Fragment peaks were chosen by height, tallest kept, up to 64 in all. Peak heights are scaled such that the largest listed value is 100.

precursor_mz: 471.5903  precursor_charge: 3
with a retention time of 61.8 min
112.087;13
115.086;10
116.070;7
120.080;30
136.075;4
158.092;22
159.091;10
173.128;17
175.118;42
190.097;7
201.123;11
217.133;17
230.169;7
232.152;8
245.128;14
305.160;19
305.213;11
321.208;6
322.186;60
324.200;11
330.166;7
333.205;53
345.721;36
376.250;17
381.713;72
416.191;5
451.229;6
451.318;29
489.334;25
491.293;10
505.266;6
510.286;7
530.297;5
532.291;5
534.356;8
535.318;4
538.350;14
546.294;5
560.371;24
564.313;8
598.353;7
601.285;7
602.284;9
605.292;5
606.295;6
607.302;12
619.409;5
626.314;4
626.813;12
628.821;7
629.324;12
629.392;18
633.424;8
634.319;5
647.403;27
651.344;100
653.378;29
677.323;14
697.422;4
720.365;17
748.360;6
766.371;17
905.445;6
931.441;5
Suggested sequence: (+304.21)-WRDSLEFR, 99%
Monoisotopic mass: 1411.7533 Da
Mass error: -3.0 ppm
Matched intensity: 48%
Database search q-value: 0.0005
Source protein: Alpha-1-antichymotrypsin (SERPINA3, P01011)
Organism: Homo sapiens
Measured neutral mass: 1411.749 Da
Assignments: 175.118: y1 | 322.186: y2 | 451.229: y3 | 564.313: y4 | 651.344: y5 | 766.371: y6 | 491.293: b1 | 324.200: b2²⁺ | 381.713: b3²⁺ | 546.294: b6²⁺ | 158.092: y1-NH3 | 305.160: y2-NH3 | 634.319: y5-NH3 | 748.360: y6-H2O | 905.445: y7-NH3 | 173.128: SL-CO internal | 201.123: SL internal | 330.166: SLE internal | 112.087: imm. R-NH3 | 120.080: imm. F | 159.091: imm. W | 305.213: intact tag

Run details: The material is from Homo sapiens. Protease for the digest: trypsin. Instrument and fragmentation method: Orbitrap Exploris 480, HCD.